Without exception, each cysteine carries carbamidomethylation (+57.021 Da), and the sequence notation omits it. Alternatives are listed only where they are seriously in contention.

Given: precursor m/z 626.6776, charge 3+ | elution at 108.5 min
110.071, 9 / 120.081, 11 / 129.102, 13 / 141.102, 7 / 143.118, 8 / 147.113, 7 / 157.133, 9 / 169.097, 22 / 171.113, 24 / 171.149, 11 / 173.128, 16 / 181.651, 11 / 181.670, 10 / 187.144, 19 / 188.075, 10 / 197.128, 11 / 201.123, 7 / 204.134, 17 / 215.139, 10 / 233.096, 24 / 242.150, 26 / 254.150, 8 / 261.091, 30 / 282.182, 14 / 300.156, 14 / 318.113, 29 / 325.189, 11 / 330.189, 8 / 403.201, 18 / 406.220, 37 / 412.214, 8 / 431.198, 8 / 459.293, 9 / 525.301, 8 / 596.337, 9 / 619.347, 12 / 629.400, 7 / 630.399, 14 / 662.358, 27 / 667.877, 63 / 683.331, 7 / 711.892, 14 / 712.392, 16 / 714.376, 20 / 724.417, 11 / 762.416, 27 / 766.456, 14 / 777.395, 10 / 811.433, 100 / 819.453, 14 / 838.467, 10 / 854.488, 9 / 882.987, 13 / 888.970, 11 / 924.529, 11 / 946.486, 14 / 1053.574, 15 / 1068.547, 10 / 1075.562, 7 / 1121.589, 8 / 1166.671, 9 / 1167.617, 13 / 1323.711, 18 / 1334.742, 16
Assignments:
110.071,immonium H
129.102,y1-H2O
147.113,y1
233.096,a2
261.091,b2
282.182,int IPA
300.156,int EGI
318.113,b3
403.201,a4
431.198,b4
459.293,y5
619.347,y13^2
629.400,y7
667.877,y14^2
724.417,y15^2
766.456,y8
924.529,y10
1053.574,y11
1334.742,y14
Matches: {"MEGIIPAIESAHAVAGALK": "firm, 99%"}
Modified residues: none; Elemental formula: C83H140N22O25S; Precursor mass error: +1.5 ppm; Cleavages seen: 11 of 18; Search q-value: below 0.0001; Order taken from the database: M1-E2, A7-I8, S10-A11, A13-V14, A15-L18
Looks chimeric with: LGALTVGVVTRPFSFEGK (3+), giving b2 171.113, y2 204.134, b3 242.150, y9 1068.547, y10 1167.617, y12 1323.711

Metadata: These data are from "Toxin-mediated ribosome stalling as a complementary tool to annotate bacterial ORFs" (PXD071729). The material is from Mycobacterium tuberculosis H37Rv. Digested with trypsin. Note that the instrument was Orbitrap Eclipse.